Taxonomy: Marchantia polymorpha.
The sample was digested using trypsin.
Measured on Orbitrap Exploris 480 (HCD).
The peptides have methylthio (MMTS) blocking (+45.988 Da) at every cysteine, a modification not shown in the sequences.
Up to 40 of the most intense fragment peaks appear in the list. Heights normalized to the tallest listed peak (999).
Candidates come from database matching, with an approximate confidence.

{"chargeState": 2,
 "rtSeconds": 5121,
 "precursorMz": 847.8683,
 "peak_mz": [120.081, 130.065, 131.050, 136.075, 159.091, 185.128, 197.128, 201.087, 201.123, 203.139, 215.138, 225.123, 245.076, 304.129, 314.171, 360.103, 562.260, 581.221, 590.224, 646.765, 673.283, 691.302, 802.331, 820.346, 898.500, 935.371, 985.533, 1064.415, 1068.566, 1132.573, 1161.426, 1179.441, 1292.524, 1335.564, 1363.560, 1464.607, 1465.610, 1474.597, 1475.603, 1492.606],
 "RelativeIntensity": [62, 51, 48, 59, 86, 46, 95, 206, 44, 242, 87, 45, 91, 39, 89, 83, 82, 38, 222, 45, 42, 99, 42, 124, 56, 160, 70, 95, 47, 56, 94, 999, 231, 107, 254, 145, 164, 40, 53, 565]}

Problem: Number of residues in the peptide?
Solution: Its length is 14 residues.

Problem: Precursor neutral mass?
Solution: The value is 1693.722 Da, the product of (m/z − 1.00728) and 2.

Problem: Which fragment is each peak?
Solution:
y2 +IA 203.139
b4 562.260
b5 +E 691.302
b6 +E 820.346
b7 +D 935.371
b8 +E 1064.415
b9 +D 1179.441
b9^2 590.224
b10 +L 1292.524
b10^2 646.765
b11 +A 1363.560
b12 +E 1492.606
y2-H2O 185.128
y3-H2O 314.171
b6-H2O 802.331
b9-H2O 1161.426
b9-H2O^2 581.221
b12-H2O 1474.597
a11 1335.564
a12 1464.607
int(AE) 201.087
int(ED) 245.076
int(DED) 360.103
F immonium 120.081
a12 isotope 1465.610
b12-H2O isotope 1475.603

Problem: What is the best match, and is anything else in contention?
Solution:
* ERFEEEDEDLAEIA [99%]

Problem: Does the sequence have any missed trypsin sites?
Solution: Missed cleavage count: 1; located after R2.

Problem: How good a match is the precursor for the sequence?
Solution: Expected m/z 847.8732; deviation -5.8 ppm.